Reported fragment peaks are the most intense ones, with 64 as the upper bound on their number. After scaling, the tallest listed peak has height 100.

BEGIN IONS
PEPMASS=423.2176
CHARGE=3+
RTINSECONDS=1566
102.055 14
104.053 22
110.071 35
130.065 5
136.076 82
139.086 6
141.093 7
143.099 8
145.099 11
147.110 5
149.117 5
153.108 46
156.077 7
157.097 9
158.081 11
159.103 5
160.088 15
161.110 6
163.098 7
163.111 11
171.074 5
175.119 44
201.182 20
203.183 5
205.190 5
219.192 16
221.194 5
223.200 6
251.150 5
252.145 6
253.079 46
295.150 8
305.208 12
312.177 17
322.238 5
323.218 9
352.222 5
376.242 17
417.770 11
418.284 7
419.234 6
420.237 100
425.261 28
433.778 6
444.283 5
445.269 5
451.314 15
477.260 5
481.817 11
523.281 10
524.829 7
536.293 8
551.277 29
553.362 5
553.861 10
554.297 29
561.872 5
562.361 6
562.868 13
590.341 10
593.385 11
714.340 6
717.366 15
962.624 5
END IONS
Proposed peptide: (+304.21)-DMYELHR, 0.99
Modified residues: an iTRAQ 8-plex tag on the N-terminus; Molecular formula: C48[13C]7H86N15[15N]O16S; Theoretical neutral mass: 1266.6334 Da; Precursor error: -1.9 ppm; Bonds covered: 6 of 6; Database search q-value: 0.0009; Residues the ladder does not order: none
Peak labels:
mz,ion
175.12,y1
312.18,y2
425.26,y3
554.30,y4
717.37,y5
420.24,b1
551.28,b2
714.34,b3
295.15,y2-NH3
536.29,y4-H2O
523.28,a2
251.15,int(LH)
102.06,immonium E
104.05,immonium M
110.07,immonium H
136.08,immonium Y

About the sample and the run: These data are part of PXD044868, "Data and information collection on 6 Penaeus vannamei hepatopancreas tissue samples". Derived from Penaeus vannamei. Conditions of this sample: material: hepatopancreas; treatment: white spot syndrome virus infection; time: 12 h post infection. Protease used: trypsin. Instrument for these spectra: Q Exactive HF.